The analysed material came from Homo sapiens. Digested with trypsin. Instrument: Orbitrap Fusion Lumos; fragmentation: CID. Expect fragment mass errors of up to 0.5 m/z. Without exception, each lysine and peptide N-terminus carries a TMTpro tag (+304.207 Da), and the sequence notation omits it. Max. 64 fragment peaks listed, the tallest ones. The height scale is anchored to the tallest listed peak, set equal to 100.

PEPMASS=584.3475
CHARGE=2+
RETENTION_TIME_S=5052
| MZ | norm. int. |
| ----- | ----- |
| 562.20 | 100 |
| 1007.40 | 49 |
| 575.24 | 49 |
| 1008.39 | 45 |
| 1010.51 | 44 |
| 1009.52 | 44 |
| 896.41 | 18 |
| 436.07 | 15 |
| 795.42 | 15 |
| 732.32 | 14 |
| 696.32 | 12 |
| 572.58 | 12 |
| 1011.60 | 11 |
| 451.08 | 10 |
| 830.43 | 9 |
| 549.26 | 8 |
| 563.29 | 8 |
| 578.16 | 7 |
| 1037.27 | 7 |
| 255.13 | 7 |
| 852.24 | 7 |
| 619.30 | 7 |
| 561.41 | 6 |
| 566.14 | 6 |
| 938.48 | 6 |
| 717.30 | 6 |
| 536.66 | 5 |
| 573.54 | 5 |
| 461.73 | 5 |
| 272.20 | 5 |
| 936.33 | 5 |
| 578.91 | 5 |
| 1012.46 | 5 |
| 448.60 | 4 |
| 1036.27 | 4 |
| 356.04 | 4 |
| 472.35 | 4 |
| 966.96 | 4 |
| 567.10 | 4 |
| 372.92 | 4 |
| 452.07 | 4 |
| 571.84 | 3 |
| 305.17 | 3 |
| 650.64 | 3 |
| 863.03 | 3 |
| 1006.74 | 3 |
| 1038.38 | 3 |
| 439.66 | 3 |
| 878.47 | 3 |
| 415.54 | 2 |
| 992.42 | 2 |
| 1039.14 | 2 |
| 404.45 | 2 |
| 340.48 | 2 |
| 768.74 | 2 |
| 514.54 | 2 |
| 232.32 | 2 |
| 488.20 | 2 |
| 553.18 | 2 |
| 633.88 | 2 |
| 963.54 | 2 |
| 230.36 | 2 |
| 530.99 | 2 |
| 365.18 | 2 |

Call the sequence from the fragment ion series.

Precursor m/z = 584.3475, charge = 2+, neutral mass = 1166.680 Da.

y series, read from the C-terminus, starting from water plus a proton (19.018):
y2 272.20: +253.18 = a gap, perhaps P + R
y4 472.35: +200.15 = a gap, perhaps A + E, or C + P, or L/I + S, or T + V
y5 619.30: +146.95 = F
y6 732.32: +113.02 = L/I
Remaining mass between the last y ion and MH+: 435.37 = M with the terminal +304.21

The b series is read from the N-terminus and starts from a proton (1.007):
b1 436.07: +435.06 = M with the terminal +304.21
b2 549.26: +113.19 = L/I
b3 696.32: +147.06 = F
b4 795.42: +99.10 = V
b5 896.41: +100.99 = T
End of the b ladder to MH+ - H2O: 253.27 = a gap, perhaps P + R

So far the sequence reads MLFVT[253.18 Da], with masses in place of the unread parts. Any L could be I.

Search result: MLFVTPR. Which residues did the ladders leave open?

PR accounts for the 253.18 gap (calc. 253.154).
Its calculated mass is 1166.681 Da, and the precursor gives 1166.680.

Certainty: 0.99
Annotation: 272.20 -> y2 | 472.35 -> y4 | 619.30 -> y5 | 732.32 -> y6 | 436.07 -> b1 | 549.26 -> b2 | 696.32 -> b3 | 795.42 -> b4 | 896.41 -> b5 | 255.13 -> y2-NH3 | 878.47 -> b5-H2O | 575.24 -> p-H2O²⁺